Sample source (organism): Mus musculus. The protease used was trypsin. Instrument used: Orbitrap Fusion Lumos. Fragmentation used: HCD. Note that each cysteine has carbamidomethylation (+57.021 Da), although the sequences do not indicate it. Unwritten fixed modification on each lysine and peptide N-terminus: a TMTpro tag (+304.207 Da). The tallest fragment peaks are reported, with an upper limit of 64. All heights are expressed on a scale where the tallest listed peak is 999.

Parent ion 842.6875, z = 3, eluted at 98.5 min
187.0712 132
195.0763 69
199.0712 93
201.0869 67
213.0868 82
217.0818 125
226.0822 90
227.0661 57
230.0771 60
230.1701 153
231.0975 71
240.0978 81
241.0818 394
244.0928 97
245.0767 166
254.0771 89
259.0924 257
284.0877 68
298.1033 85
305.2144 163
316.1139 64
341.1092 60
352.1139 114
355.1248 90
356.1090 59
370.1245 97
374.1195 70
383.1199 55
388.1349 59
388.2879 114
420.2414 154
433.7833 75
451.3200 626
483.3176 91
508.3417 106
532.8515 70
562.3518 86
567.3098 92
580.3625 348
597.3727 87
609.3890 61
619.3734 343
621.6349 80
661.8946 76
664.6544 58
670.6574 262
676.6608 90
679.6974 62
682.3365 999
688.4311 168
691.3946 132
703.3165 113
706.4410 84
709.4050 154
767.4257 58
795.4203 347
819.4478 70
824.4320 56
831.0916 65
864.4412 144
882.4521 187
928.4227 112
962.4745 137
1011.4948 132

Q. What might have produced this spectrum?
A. DFDISEQNDS(ph)S(ph)DEEK (99%)

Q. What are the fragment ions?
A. 451.3200: y1, 580.3625: y2, 709.4050: y3, 824.4320: y4, 420.2414: b1, 567.3098: b2, 682.3365: b3, 795.4203: b4, 882.4521: b5, 1011.4948: b6, 562.3518: y2-H2O, 691.3946: y3-H2O, 864.4412: b5-H2O, 767.4257: a4, 356.1090: DEE-H2O internal, 374.1195: DEE internal, 305.2144: whole tag

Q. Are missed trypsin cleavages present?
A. No missed sites.

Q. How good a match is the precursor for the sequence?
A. From the calculated m/z, 842.6866, an error of +1.0 ppm follows.

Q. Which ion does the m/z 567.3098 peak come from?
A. m/z 567.3098 is b2: the first 2 residues (DF), charge 1+.